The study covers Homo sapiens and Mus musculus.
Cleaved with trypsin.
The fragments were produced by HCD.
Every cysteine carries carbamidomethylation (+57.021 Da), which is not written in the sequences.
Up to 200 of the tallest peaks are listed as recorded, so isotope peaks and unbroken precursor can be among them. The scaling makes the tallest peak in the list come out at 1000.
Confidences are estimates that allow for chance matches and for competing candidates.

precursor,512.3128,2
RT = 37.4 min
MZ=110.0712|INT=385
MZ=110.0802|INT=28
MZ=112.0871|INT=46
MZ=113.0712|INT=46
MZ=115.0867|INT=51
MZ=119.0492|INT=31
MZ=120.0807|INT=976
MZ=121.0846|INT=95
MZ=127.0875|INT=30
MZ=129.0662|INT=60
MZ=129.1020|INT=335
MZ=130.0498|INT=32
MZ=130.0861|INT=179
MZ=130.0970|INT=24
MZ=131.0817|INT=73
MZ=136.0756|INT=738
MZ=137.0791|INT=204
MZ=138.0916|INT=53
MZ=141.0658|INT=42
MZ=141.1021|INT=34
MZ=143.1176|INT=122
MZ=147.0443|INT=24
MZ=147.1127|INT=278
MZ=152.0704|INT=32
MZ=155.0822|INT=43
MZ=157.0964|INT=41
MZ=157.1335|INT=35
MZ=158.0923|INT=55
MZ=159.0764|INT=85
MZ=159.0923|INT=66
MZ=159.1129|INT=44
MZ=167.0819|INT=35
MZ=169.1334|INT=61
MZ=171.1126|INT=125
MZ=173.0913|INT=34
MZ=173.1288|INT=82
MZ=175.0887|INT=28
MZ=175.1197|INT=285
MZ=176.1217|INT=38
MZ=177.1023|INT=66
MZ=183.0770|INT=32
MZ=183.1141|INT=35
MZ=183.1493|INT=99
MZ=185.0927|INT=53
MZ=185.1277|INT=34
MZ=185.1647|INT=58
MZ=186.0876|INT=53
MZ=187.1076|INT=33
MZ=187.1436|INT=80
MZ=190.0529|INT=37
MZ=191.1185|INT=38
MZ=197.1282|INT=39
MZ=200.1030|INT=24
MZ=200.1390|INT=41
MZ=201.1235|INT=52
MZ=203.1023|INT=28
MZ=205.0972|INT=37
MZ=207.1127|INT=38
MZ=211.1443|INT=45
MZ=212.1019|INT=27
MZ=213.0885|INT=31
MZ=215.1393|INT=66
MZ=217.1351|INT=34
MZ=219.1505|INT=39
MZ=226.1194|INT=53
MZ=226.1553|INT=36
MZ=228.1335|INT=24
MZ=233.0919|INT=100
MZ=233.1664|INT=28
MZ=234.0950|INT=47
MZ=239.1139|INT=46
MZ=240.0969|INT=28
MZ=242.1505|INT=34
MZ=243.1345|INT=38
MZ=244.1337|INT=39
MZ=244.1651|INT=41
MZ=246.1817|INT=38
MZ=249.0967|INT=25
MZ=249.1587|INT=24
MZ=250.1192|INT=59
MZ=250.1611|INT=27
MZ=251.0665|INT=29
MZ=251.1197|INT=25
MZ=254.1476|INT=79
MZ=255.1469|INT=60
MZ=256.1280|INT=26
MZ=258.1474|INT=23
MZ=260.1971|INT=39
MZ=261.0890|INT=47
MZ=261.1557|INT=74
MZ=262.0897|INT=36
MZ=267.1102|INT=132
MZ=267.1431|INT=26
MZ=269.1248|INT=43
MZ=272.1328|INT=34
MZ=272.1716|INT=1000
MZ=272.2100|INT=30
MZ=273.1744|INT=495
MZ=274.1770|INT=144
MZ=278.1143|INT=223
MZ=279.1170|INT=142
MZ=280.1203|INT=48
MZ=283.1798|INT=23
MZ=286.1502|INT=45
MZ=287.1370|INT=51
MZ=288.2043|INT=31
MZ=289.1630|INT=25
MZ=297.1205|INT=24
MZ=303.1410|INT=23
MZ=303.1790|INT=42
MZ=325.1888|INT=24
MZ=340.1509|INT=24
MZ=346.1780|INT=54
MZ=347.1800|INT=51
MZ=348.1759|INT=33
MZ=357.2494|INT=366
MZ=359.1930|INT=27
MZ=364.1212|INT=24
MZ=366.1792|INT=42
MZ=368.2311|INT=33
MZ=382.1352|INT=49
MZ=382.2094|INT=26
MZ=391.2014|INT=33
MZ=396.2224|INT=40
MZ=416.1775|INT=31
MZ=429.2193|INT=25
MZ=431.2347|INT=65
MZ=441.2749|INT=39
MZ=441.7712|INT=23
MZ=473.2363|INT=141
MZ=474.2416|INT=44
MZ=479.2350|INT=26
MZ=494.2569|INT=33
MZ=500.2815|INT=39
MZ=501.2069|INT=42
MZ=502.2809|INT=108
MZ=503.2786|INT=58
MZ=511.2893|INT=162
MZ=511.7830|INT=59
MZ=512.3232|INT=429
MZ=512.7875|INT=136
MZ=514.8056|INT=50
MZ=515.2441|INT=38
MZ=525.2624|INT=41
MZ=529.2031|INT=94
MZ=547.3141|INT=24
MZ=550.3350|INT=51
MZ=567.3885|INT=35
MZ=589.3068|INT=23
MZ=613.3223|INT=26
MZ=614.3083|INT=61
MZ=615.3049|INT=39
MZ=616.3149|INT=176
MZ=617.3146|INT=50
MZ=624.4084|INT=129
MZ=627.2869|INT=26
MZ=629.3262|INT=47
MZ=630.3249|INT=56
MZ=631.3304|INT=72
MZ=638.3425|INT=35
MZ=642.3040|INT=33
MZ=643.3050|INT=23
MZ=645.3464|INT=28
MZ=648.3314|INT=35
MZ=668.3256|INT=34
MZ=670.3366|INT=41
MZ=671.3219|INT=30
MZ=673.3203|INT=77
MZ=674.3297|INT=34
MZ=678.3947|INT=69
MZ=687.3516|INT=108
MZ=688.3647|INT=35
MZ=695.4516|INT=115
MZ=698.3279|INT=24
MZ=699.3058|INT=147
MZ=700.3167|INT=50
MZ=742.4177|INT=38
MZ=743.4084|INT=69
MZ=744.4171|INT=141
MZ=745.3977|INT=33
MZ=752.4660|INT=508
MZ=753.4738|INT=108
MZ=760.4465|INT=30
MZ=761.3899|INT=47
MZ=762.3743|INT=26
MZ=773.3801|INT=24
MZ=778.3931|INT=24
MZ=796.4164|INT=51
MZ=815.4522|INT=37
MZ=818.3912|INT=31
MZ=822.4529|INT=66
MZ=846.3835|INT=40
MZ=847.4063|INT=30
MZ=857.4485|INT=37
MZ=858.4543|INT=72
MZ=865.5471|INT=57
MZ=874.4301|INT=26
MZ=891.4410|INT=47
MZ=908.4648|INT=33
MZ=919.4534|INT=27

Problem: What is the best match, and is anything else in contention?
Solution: {"GTIGAGPIPIK": "99%"}

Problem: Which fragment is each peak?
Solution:
y8	752.4660
y3	357.2494
y1-H2O	129.1020
y1	147.1127
y1-NH3	130.0861
y6	624.4084
y7	695.4516
y8 iso1	753.4738
b2	159.0764
b3-H2O	254.1476
a2	131.0817
y9	865.5471
b2-H2O	141.0658
a3	244.1651
y2	260.1971
y5	567.3885
b5-H2O	382.2094

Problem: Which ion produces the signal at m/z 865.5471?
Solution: The annotation at m/z 865.5471 is y9, which stands for the last 9 residues (IGAGPIPIK), charge 1+.

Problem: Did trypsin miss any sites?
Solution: Missed cleavages: none.